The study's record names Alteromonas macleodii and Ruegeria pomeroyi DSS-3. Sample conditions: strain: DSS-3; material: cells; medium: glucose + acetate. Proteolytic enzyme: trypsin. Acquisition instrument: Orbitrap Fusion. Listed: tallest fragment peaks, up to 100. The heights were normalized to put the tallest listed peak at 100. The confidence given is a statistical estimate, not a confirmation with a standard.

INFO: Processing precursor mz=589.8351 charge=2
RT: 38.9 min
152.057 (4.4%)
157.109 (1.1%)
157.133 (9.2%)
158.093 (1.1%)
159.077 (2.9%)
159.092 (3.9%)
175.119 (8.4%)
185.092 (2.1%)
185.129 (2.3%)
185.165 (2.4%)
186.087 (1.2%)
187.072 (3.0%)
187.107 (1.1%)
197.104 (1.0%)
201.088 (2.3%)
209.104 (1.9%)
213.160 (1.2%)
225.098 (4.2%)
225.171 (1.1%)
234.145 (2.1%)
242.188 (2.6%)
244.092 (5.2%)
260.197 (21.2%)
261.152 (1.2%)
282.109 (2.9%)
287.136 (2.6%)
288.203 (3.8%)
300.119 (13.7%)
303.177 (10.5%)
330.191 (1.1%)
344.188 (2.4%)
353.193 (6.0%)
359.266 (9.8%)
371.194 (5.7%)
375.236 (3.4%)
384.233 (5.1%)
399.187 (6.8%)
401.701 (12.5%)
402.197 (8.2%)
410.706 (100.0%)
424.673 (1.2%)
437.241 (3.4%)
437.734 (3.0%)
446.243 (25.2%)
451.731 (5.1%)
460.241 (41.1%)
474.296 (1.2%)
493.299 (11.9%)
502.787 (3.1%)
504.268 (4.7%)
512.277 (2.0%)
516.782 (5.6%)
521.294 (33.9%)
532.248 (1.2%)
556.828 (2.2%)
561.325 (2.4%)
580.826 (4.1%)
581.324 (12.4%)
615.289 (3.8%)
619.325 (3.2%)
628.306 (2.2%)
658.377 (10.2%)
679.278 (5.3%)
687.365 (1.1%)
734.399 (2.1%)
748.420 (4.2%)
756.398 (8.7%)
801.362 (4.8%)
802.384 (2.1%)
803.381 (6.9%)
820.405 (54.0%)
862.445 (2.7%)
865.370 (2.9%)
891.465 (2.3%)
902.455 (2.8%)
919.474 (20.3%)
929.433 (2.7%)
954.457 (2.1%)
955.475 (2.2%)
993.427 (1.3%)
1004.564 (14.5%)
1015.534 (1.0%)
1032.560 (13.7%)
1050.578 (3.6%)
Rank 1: RLNHPSDVLK (0.99)
Mods: none
Intensity explained: 71%
Cleavages seen: 7 of 9
From protein: Polyribonucleotide nucleotidyltransferase (pnp, Q5LN23)
Position in protein: 661-670
Assigned peaks: 185.092 [internal PS]; 185.165 [internal VL-CO]; 213.160 [internal VL]; 242.188 [y(2)-H2O]; 260.197 [y(2)]; 282.109 [internal PSD-H2O]; 300.119 [internal PSD]; 344.188 [b(6)-H2O++]; 353.193 [b(6)++]; 359.266 [y(3)]; 384.233 [b(3)]; 399.187 [internal PSDV]; 401.701 [b(7)-H2O++]; 402.197 [b(7)-NH3++]; 410.706 [b(7)++]; 451.731 [b(8)-NH3++]; 460.241 [b(8)++]; 474.296 [y(4)]; 493.299 [a(4)]; 504.268 [b(4)-NH3]; 516.782 [b(9)++]; 521.294 [b(4)]; 561.325 [y(5)]; 580.826 [parent-H2O++]; 581.324 [parent-NH3++]; 658.377 [y(6)]; 687.365 [b(6)-H2O]; 803.381 [b(7)-NH3]; 820.405 [b(7)]; 891.465 [y(8)-H2O]; 902.455 [b(8)-NH3]; 919.474 [b(8)]; 1004.564 [a(9)]; 1015.534 [b(9)-NH3]; 1032.560 [b(9)]